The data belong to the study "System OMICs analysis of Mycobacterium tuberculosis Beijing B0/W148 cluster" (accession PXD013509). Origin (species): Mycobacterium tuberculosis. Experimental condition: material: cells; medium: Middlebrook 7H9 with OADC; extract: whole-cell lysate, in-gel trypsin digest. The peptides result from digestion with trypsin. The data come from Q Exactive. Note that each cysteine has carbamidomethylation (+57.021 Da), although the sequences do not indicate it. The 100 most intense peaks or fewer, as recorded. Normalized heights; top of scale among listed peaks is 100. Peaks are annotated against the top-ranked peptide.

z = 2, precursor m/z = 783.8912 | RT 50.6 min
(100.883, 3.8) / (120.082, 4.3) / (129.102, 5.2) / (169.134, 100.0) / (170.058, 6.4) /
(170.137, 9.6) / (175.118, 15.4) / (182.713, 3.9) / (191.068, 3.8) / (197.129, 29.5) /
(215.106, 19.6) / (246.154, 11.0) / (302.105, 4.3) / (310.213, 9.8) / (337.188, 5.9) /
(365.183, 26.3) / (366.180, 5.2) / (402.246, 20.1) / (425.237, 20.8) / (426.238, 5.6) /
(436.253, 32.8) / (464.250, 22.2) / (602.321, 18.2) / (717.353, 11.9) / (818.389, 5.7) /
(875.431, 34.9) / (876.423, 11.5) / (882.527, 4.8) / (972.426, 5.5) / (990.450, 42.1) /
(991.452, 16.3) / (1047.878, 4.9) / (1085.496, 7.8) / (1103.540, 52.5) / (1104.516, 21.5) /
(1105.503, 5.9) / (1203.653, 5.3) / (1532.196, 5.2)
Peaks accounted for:
int(VP-CO)	169.134
y11	1103.540
y10	990.450
y9	875.431
a5	436.253
int(VP)	197.129
b4	365.183
b5	464.250
int(PVLD)	425.237
y4	402.246
y6	602.321
y10 iso1	991.452
y1	175.118
y7	717.353
y2	246.154
int(PVL)	310.213
int(VP-CO) iso1	170.137
a4	337.188
y8	818.389
int(PVLD) iso1	426.238
y10-H2O	972.426
Candidate peptides: {"[Gln->pyro-Glu]-QGVPVLDGTDAEGVAR": 0.99}
PTMs: cyclisation to pyroglutamate on the N-terminus | Monoisotopic mass: 1565.7686 Da | Intensity explained: 80% | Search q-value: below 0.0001 | Protein match: Transketolase (tkt, P9WG25) | Neutral mass: 1565.768 Da